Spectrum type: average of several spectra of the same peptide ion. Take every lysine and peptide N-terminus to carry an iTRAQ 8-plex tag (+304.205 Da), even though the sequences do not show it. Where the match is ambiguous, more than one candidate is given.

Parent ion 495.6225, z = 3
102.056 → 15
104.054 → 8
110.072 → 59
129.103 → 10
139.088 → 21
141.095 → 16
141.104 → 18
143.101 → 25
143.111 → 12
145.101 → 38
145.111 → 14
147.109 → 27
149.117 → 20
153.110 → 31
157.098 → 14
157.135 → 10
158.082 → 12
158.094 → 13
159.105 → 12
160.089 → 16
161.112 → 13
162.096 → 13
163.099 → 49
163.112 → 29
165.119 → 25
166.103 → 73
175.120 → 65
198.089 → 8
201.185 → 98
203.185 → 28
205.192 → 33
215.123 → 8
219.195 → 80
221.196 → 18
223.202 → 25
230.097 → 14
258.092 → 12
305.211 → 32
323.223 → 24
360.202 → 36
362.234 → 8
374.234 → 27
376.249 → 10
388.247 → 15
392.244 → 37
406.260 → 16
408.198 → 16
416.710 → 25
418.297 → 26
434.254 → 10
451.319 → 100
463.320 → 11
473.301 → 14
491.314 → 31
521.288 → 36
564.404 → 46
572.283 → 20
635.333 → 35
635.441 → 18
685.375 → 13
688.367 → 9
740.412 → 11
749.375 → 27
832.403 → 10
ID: TDNNTALK
P(correct): 99%
Intensity explained: 19% | Backbone bonds with an ion: 7 of 7 | Protein match: Ferric uptake regulation protein (fur, P0A9A9) | Location: 2-9 | Taxon: Escherichia coli | Order taken from the database: none
Fragment ions:
451.319  y1
564.404  y2
635.441  y3
406.260  b1
521.288  b2
635.333  b3
749.375  b4
305.211  intact tag

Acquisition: Material from Escherichia coli was analysed. Fragmentation | HCD.